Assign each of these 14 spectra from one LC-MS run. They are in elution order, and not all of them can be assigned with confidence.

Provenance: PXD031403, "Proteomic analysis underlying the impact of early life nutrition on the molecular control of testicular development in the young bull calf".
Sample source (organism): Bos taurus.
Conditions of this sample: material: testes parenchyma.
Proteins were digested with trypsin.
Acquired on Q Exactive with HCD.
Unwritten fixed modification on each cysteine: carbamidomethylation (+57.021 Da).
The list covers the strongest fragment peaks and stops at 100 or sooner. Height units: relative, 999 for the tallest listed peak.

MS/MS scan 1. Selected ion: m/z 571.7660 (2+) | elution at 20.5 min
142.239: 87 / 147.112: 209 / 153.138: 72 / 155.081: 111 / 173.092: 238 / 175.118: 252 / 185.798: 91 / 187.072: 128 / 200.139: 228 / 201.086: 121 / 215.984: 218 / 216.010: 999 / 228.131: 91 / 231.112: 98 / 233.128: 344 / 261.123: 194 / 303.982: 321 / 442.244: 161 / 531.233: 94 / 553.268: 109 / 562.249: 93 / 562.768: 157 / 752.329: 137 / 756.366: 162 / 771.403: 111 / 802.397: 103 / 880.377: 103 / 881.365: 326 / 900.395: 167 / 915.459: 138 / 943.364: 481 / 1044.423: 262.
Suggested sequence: unknown
Precursor neutral mass: 1141.517 Da

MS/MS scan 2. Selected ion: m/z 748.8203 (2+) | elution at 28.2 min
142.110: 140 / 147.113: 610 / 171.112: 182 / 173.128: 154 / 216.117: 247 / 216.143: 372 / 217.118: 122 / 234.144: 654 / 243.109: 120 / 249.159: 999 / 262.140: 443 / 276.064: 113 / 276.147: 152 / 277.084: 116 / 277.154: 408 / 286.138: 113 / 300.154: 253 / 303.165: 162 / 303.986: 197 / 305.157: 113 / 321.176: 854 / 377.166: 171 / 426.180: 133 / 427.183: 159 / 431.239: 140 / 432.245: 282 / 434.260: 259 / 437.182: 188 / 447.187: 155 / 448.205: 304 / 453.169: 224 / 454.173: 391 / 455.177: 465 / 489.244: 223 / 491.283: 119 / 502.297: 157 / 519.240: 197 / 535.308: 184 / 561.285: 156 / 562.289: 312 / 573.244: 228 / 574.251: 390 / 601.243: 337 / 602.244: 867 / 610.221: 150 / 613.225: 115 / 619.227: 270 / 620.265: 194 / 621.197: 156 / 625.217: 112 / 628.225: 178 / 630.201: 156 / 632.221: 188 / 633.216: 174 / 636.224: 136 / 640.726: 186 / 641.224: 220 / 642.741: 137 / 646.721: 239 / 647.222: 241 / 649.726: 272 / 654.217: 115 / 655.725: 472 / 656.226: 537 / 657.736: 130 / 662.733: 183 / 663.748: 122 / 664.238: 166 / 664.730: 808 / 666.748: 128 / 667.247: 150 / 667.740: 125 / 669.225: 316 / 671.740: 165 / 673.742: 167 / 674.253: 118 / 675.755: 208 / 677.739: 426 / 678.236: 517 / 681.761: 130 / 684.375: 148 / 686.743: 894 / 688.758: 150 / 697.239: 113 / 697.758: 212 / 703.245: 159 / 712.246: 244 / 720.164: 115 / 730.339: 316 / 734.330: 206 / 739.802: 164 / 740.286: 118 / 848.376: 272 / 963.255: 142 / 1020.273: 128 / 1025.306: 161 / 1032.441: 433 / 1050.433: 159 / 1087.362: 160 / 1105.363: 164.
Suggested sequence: unknown
Precursor neutral mass: 1495.626 Da

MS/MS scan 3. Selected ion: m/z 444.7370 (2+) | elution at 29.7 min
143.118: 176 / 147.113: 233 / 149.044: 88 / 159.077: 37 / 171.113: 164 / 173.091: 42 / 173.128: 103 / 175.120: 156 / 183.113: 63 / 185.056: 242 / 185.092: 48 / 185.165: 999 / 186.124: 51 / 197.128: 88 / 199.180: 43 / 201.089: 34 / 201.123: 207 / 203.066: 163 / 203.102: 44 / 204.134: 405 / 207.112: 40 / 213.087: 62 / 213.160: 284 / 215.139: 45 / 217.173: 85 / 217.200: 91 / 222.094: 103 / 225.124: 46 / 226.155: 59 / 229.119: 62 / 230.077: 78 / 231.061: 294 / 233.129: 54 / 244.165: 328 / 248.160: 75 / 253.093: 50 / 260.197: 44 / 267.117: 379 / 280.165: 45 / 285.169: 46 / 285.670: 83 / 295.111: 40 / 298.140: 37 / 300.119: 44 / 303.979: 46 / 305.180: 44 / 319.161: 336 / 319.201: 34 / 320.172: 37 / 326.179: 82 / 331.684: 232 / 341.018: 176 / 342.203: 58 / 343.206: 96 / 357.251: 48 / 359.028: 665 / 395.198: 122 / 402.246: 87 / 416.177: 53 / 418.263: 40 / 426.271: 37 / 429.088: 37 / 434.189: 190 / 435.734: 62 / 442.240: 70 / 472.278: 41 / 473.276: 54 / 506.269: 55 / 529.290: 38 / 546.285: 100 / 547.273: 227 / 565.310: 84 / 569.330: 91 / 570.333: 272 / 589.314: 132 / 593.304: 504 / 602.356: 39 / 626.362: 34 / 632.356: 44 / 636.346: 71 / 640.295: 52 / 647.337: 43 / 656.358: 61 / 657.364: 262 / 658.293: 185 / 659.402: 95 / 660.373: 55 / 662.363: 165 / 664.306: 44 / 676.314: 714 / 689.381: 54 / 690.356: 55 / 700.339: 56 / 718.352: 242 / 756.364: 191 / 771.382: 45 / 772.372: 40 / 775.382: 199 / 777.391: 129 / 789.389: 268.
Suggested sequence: unassigned
Precursor neutral mass: 887.459 Da

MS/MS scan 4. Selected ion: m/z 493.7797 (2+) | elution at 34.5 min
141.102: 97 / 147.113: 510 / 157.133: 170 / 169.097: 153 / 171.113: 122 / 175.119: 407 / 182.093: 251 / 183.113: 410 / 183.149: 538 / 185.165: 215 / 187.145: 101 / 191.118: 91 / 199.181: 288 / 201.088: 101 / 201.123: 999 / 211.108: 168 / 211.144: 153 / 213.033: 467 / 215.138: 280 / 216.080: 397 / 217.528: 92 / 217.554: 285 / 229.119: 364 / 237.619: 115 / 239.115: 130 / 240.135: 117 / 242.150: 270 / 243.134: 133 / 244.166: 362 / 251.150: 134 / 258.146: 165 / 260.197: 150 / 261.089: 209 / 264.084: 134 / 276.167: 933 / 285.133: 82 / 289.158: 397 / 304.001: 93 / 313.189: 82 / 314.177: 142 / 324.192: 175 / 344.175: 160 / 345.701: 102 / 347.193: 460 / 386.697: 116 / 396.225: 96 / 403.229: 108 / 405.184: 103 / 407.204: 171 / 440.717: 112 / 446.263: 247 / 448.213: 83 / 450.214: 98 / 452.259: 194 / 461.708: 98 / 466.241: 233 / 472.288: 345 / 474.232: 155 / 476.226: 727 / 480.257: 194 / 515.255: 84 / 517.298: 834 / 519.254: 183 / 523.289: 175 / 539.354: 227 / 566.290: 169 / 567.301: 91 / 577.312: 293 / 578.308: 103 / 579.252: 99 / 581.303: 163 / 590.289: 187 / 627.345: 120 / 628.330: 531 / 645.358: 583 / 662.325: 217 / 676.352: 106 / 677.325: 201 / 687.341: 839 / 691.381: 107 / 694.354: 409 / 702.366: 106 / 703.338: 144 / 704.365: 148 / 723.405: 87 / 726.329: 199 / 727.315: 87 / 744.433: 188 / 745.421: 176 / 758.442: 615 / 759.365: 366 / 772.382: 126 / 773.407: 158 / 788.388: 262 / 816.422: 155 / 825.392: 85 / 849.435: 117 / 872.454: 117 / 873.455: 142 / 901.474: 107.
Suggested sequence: EVLQAVAEK
Match confidence: fairly confident, 95%
Precursor mass error: +0.4 ppm
Explained intensity: 28%
From protein: A-kinase anchoring protein 12 (AKAP12, A0A3Q1MSB2)
Protein's organism: Bos taurus
Precursor neutral mass: 985.545 Da
Ion assignments:
- 147.113: y1
- 201.123: a2
- 211.108: b2-H2O
- 229.119: b2
- 242.150: internal AVA
- 258.146: y2-H2O
- 313.189: internal LQA
- 314.177: y6-H2O++
- 324.192: b3-H2O
- 347.193: y3
- 446.263: y4
- 517.298: y5
- 523.289: b5-H2O
- 627.345: y6-H2O
- 628.330: y6-NH3
- 645.358: y6
- 758.442: y7

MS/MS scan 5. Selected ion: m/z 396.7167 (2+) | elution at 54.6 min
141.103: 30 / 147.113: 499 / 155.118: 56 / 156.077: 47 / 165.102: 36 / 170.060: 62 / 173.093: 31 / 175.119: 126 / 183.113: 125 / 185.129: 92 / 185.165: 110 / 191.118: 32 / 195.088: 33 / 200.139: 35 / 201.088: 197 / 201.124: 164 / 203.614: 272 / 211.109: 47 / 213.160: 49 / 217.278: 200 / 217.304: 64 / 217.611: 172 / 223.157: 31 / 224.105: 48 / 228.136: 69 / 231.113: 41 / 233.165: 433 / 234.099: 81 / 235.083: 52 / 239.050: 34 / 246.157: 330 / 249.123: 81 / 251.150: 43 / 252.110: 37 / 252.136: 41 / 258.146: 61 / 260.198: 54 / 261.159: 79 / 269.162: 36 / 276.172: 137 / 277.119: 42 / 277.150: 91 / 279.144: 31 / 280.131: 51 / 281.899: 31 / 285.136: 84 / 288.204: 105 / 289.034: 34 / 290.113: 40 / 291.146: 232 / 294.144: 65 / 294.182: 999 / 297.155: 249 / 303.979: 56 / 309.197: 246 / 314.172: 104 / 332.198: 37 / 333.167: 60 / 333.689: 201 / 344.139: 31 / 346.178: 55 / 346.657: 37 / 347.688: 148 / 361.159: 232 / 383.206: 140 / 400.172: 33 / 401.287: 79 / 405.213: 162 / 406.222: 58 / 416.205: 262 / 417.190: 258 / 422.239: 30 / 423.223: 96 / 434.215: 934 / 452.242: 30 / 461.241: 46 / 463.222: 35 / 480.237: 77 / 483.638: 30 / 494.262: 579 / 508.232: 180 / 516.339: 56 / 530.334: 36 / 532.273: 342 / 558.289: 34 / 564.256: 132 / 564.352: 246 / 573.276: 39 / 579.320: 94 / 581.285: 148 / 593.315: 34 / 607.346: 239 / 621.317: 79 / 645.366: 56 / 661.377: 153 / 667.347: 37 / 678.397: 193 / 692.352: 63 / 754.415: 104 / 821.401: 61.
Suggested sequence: FLSSPNK
Match confidence: doubtful, 20%
Runners-up: SPKGEFK (doubtful, 10%)
More than one peptide fits the precursor and some of the fragments.
Precursor neutral mass: 791.419 Da
Ion assignments, assuming the first:
- 147.113: y1
- 233.165: a2
- 261.159: b2
- 314.172: y6-H2O++
- 532.273: b5
- 645.366: y6

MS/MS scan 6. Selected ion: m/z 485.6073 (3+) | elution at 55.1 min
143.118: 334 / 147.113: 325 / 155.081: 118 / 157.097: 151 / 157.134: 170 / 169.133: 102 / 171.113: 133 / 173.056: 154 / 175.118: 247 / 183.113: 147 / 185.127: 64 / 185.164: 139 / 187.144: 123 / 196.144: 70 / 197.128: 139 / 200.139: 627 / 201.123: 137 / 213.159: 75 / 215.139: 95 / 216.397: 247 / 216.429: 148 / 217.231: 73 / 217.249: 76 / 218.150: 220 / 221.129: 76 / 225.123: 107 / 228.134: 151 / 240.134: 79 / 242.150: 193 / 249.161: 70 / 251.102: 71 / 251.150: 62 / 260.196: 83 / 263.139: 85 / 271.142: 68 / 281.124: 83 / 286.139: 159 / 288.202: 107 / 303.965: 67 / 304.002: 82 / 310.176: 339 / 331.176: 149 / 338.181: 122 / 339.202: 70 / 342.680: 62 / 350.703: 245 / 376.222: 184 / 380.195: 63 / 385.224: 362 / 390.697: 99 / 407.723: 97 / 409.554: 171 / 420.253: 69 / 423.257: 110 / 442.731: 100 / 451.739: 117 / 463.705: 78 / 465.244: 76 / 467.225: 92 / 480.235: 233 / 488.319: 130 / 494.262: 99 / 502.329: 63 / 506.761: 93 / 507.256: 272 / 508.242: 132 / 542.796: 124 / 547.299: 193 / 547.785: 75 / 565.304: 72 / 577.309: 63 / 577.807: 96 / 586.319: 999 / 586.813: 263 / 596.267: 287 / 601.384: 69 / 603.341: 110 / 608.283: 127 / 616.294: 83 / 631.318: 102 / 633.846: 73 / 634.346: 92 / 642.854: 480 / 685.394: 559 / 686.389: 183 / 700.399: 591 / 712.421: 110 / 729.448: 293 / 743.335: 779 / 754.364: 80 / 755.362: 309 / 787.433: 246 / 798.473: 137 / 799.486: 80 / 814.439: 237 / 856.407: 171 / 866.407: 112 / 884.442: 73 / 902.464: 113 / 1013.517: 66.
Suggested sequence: GLLSSLDHTSIRR
Match confidence: fairly confident, 85%
Precursor mass error: -0.0 ppm
Explained intensity: 13%
From protein: Cytochrome c1, heme protein, mitochondrial (CYC1, P00125)
Protein's organism: Bos taurus
Precursor neutral mass: 1453.800 Da
Ion assignments:
- 143.118: a2
- 171.113: b2
- 175.118: y1
- 376.222: y6-H2O++
- 385.224: y6++
- 542.796: y9++
- 577.309: y10-H2O++
- 633.846: y11-H2O++
- 634.346: y11-NH3++
- 642.854: y11++

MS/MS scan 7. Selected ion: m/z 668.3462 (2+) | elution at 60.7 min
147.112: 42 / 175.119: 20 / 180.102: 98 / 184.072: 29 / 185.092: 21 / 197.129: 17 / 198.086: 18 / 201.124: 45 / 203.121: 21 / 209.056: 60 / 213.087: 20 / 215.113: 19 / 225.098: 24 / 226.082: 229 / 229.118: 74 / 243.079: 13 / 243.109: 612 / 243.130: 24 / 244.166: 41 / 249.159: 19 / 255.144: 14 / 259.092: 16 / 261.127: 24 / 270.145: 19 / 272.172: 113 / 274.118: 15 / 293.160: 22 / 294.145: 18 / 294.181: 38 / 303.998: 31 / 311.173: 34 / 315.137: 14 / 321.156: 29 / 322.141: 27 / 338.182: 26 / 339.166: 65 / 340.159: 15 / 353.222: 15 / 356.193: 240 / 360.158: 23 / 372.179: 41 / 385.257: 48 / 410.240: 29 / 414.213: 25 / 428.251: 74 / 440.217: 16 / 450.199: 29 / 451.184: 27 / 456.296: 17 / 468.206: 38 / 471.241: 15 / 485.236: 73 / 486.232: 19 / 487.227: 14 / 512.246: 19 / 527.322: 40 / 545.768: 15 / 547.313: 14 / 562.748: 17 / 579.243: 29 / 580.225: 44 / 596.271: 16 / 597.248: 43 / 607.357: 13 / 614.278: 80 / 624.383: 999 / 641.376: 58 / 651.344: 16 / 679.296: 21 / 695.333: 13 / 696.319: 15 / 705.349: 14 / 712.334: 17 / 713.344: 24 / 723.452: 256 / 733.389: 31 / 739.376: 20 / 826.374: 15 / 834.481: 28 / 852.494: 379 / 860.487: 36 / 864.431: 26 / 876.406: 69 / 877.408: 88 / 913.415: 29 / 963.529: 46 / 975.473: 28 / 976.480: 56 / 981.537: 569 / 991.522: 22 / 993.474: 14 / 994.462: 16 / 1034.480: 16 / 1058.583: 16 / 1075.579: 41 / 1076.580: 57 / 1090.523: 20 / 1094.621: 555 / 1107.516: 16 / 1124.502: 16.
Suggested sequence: no confident match
Precursor neutral mass: 1334.678 Da

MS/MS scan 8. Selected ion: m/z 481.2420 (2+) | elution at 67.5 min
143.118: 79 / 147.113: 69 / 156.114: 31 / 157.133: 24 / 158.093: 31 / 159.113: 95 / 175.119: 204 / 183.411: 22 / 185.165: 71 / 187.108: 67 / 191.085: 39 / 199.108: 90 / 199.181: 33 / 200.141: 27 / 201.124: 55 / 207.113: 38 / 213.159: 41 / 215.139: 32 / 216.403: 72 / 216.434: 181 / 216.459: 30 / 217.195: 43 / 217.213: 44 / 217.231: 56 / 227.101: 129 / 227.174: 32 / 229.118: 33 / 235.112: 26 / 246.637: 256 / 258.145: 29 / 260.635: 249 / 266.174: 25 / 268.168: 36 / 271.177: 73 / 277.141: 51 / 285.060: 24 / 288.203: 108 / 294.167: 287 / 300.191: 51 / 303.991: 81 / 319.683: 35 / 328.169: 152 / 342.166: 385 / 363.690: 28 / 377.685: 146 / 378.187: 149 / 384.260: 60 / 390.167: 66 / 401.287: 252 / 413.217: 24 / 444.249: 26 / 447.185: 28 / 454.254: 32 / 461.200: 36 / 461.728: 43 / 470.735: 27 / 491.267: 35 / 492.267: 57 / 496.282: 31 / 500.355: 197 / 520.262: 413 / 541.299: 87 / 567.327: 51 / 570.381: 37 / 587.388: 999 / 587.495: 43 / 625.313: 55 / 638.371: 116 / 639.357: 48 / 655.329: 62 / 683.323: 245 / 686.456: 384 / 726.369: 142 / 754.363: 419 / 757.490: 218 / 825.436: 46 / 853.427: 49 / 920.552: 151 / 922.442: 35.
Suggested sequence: SLKDPNCK
Match confidence: doubtful, 25%
Precursor neutral mass: 960.469 Da
Ion assignments:
- 147.113: y1
- 201.124: b2
- 328.169: b6++
- 444.249: b4
- 541.299: b5
- 655.329: b6
Likely interfering peptide: RHPEYAVSVLLR, 3+, precursor 480.61. Ions: y1 175.119, y2 288.203, b2 294.167, y3 401.287, y4 500.355, b4 520.262, y5 587.388, b5 683.323, y6 686.456, b6 754.363, y7 757.490, b7 853.427, y8 920.552

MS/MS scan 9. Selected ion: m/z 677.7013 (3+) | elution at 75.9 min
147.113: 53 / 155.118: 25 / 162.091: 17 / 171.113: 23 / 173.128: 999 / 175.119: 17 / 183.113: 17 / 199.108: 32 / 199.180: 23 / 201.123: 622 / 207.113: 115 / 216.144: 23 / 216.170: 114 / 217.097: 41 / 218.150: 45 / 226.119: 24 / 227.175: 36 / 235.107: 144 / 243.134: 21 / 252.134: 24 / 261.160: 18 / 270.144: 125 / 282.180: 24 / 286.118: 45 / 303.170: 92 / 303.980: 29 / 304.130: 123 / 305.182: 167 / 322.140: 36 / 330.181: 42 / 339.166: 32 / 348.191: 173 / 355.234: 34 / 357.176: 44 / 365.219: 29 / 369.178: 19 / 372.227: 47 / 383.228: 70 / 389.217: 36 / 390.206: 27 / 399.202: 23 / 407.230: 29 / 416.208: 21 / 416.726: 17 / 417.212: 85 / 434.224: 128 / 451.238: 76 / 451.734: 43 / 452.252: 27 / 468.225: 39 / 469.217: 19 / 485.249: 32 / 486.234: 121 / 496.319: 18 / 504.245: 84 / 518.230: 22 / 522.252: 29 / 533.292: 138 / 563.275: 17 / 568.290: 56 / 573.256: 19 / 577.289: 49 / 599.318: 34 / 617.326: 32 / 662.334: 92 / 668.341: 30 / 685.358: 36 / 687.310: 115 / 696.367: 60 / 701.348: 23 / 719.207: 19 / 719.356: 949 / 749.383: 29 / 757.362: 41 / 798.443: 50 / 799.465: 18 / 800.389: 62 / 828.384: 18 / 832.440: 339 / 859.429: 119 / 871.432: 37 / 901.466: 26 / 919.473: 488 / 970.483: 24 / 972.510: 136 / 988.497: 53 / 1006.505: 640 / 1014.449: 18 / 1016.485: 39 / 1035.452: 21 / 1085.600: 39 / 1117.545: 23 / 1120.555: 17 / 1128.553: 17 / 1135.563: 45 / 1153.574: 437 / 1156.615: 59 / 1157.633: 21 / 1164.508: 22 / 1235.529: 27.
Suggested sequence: none found
Precursor neutral mass: 2030.082 Da
Several fragments fit a peptide of similar m/z: TPAILYTYSGLR, 2+, precursor 677.87. Ions: y1 175.119, b2 199.108, b3 270.144, b4 383.228, y6 696.367, y7 859.429, y8 972.510, y9 1085.600

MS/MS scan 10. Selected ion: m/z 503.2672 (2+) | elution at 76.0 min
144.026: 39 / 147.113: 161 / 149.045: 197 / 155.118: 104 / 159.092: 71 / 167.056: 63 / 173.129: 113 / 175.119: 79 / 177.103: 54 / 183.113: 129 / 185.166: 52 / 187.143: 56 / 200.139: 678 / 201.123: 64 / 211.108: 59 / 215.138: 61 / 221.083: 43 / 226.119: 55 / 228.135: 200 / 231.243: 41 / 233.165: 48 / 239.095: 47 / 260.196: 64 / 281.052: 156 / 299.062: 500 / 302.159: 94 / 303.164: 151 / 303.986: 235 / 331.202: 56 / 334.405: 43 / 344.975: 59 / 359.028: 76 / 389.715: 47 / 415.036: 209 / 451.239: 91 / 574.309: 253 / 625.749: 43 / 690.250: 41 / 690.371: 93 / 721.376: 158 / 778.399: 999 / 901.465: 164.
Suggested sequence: NLGFGWGVR
Match confidence: leaning, 80%
Precursor neutral mass: 1004.520 Da
Ion assignments:
- 159.092: immonium W
- 175.119: y1
- 200.139: a2
- 211.108: b2-NH3
- 228.135: b2
- 574.309: y5
- 721.376: y6
- 778.399: y7

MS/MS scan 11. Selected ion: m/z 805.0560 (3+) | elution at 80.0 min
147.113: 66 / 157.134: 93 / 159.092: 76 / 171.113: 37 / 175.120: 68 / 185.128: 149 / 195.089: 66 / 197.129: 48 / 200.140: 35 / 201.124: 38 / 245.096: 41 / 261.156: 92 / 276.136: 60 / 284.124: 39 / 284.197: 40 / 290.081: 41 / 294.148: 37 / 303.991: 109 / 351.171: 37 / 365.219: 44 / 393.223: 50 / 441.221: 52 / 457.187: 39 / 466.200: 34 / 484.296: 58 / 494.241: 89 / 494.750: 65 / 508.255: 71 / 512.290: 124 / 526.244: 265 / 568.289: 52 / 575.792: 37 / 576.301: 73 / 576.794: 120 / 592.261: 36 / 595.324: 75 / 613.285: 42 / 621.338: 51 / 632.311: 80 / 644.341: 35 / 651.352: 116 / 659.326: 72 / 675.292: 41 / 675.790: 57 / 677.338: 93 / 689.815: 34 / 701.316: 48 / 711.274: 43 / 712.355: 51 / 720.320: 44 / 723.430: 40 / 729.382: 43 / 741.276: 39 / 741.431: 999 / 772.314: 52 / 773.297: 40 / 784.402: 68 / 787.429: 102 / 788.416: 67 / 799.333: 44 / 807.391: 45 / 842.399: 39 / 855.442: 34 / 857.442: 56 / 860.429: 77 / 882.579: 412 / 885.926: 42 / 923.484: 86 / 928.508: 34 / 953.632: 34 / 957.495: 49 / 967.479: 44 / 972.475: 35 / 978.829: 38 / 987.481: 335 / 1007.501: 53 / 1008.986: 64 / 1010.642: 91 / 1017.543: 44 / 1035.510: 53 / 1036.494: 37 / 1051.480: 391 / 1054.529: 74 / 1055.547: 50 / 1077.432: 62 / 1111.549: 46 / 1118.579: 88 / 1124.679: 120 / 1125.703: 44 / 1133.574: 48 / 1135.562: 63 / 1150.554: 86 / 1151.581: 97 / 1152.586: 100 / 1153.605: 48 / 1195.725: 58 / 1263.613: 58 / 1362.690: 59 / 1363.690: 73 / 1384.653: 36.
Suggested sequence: unknown
Precursor neutral mass: 2412.146 Da

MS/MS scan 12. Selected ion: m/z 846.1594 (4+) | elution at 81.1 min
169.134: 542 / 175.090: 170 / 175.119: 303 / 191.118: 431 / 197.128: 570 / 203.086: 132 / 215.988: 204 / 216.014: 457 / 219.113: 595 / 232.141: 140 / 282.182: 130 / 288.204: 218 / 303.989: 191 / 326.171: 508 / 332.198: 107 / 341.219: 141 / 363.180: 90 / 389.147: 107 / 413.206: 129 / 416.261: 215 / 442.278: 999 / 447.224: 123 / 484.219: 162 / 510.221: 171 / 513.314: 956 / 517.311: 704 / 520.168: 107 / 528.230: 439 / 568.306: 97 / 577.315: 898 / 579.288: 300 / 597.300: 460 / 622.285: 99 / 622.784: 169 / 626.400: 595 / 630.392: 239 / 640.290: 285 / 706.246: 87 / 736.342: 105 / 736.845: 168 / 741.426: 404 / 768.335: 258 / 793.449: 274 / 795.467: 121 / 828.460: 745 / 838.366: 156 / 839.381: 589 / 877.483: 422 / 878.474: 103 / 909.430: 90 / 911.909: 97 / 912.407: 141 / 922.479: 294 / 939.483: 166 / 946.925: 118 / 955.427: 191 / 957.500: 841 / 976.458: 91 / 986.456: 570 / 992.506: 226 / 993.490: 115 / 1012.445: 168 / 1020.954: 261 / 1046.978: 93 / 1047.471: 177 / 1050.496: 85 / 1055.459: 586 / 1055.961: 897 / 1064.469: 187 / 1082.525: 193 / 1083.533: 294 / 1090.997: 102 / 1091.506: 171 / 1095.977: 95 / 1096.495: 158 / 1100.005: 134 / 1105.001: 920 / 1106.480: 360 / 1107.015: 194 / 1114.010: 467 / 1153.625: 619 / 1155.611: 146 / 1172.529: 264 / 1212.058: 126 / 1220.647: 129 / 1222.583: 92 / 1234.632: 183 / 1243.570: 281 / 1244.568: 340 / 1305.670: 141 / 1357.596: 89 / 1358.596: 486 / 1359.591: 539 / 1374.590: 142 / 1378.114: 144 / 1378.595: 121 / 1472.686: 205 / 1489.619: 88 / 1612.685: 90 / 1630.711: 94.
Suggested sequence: unidentified
Precursor neutral mass: 3380.608 Da
Several fragments fit a peptide of similar m/z: AMDSDWFAQNYMGR, 2+, precursor 846.35. Ions: y1 175.119, b2 203.086, y2 232.141, y3 363.180, b5 520.168, y5 640.290, b6 706.246, y7 839.381, y8 986.456, y9 1172.529, y11 1374.590, y12 1489.619

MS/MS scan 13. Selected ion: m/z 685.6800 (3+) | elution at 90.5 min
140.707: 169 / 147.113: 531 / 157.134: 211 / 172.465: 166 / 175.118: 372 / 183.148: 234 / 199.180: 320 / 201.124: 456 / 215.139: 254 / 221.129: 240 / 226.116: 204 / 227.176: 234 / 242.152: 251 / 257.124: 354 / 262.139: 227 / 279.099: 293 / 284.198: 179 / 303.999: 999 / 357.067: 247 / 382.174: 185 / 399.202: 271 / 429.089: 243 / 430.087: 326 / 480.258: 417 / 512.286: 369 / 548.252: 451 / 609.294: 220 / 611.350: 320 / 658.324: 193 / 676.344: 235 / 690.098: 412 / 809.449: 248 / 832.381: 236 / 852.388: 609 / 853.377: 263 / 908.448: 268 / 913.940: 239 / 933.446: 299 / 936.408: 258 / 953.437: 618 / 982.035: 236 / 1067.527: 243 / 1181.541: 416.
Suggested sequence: no peptide assigned
Precursor neutral mass: 2054.018 Da

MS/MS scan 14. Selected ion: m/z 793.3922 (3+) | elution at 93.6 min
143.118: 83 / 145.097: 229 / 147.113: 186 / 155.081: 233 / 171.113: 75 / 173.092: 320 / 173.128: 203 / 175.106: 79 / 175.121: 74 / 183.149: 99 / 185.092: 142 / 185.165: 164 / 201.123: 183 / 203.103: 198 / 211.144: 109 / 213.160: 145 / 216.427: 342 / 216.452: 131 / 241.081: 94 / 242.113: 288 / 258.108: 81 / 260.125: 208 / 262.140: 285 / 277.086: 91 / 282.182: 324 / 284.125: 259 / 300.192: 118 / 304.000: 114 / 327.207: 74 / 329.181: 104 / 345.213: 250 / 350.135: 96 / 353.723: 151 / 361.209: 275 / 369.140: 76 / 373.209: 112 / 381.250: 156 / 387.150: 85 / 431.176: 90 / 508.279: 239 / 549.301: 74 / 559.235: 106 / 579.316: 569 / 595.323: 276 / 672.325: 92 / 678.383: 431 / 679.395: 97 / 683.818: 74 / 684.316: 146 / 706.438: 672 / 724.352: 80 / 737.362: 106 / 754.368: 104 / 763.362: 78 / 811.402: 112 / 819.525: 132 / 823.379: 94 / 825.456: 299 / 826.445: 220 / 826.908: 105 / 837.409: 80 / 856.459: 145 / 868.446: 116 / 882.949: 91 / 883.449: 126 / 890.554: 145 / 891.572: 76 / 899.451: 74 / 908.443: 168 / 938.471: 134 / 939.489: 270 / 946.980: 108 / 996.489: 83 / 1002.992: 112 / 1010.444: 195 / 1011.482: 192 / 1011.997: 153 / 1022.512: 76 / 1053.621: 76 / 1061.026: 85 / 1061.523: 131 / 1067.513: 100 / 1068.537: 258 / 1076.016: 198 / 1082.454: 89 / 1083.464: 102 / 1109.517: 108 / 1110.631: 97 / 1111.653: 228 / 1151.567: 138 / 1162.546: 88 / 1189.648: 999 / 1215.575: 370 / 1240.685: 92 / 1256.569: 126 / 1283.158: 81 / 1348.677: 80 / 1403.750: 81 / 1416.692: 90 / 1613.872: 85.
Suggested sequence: unidentified
Precursor neutral mass: 2377.155 Da